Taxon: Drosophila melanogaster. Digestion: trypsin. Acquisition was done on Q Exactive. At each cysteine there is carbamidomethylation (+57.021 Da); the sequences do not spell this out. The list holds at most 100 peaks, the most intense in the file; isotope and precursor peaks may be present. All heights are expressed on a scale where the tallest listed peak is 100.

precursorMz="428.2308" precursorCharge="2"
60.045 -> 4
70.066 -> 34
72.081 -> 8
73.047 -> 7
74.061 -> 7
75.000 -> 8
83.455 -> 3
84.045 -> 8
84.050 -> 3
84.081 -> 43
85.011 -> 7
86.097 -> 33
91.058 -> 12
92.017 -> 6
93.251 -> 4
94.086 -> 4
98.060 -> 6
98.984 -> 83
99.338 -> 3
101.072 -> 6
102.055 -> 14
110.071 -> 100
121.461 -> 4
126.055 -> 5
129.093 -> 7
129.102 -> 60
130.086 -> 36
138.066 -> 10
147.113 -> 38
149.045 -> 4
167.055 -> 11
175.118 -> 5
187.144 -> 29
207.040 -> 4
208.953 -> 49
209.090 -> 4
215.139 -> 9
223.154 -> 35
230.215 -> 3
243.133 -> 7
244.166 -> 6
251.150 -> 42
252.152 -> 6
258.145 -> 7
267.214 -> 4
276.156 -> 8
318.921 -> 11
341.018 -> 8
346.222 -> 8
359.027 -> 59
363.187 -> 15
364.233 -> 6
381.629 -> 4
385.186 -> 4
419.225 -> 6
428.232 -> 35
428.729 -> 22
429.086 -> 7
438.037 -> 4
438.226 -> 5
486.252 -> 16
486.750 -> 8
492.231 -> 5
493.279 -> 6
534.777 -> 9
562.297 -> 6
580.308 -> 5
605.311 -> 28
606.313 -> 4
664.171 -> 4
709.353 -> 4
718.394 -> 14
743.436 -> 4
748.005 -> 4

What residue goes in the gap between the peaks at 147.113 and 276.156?
Here the gap is 129.043, a match for glutamate (E) with its residue mass of 129.043.

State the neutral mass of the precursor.
854.447 Da, the result of (m/z minus 1.00728) times 2.

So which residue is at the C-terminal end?
K = lysine.

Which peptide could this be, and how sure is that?
HLLESEK (prob. 99%)

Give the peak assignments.
imm H at 110.071; y1-H2O at 129.102; imm K-NH3 at 84.081; b2 at 251.150; y1 at 147.113; y1-NH3 at 130.086; precursor^2 at 428.232; a2 at 223.154; imm L/I at 86.097; y5 at 605.311; precursor^2 iso1 at 428.729; y3 at 363.187; y6 at 718.394; imm E at 102.055; imm E-H2O at 84.045; y2 at 276.156; b3-H2O at 346.222; y2-H2O at 258.145; precursor-H2O^2 at 419.225; b3 at 364.233; b2 iso1 at 252.152; b4 at 493.279; b5-H2O at 562.297; y4 at 492.231; b5 at 580.308; b6 at 709.353; y5 iso1 at 606.313; imm S at 60.045

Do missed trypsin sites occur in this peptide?
No.

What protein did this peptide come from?
Spectrin beta chain (beta-Spec, Q00963), residues 1588 to 1594 (shared; other genes: 1).

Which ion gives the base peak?
The ion imm H accounts for m/z 110.071: the immonium ion of histidine.

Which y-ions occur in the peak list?
y1, y2, y3, y4, y5 and y6.